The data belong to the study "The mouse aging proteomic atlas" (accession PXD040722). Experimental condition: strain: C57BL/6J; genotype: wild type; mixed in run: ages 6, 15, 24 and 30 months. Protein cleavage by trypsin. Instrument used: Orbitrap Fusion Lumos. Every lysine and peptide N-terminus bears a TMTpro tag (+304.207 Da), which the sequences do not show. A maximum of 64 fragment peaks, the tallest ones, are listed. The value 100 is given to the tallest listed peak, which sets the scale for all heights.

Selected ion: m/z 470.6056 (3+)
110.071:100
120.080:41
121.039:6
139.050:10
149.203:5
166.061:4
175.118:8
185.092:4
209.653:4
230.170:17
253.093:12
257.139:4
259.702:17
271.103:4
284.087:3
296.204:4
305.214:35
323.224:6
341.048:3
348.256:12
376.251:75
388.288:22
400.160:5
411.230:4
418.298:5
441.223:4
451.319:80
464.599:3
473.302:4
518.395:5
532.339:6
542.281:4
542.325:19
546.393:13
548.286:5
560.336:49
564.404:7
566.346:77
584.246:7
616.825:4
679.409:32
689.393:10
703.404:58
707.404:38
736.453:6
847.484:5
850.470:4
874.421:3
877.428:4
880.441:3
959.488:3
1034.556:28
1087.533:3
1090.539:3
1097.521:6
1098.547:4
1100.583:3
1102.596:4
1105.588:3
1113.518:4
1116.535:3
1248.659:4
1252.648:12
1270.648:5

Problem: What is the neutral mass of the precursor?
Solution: The neutral mass is 1408.795 Da, from (m/z − 1.00728) × 3.

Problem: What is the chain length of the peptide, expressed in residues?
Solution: Its length is 7 residues.

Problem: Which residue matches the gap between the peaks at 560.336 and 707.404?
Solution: The two peaks differ by 147.068; this matches phenylalanine (F), residue mass 147.068.

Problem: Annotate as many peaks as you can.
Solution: 451.319 -> y1 +K | 566.346 -> y2 +D | 703.404 -> y3 +H | 850.470 -> y4 +F | 1034.556 -> y6 +PS | 376.251 -> b1 +A | 473.302 -> b2 +P | 560.336 -> b3 +S | 707.404 -> b4 +F | 959.488 -> b6 +HD | 542.325 -> b3-H2O | 689.393 -> b4-H2O | 348.256 -> a1 | 532.339 -> a3 | 679.409 -> a4 | 464.599 -> p-H2O 3+ | 185.092 -> internal PS | 253.093 -> internal HD | 400.160 -> internal FHD | 584.246 -> internal PSFHD | 110.071 -> H immonium | 120.080 -> F immonium | 305.214 -> tag ion

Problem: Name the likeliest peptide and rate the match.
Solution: APSFHDK (0.99)

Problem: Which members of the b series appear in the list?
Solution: b1, b2, b3, b4 and b6.

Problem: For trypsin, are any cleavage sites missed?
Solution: No missed cleavages.